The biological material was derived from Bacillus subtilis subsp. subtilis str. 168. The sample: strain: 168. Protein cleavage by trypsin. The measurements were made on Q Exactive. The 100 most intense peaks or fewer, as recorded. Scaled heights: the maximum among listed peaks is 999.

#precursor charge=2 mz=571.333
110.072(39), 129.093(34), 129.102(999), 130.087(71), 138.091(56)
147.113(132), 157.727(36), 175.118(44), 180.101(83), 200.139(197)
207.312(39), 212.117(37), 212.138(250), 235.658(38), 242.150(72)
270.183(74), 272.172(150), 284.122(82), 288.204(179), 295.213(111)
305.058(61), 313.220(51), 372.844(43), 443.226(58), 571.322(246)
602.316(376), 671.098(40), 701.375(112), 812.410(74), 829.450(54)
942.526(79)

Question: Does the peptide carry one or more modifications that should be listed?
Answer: No reportable modification.

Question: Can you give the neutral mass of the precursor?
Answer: Result 1140.651 Da; calc: (m/z − 1.00728) × 2.

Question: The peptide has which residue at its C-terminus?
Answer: Lysine, written K.

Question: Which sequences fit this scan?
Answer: AKLQVPADATK
Chance of being right: 99%

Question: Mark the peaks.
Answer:
129.10 y1-H2O
130.09 y1-NH3
147.11 y1
200.14 b2
284.12 int PAD
295.21 b3-H2O
313.22 b3
602.32 y6
701.38 y7
812.41 y8-NH3
829.45 y8
942.53 y9

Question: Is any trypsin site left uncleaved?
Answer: The enzyme failed to cut after K2, giving a count of 1.

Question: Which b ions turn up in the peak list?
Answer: b2 and b3.

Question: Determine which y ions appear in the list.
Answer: y1, y6, y7, y8 and y9.

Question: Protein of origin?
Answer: Leucine--tRNA ligase (leuS, P36430), residues 756 to 766.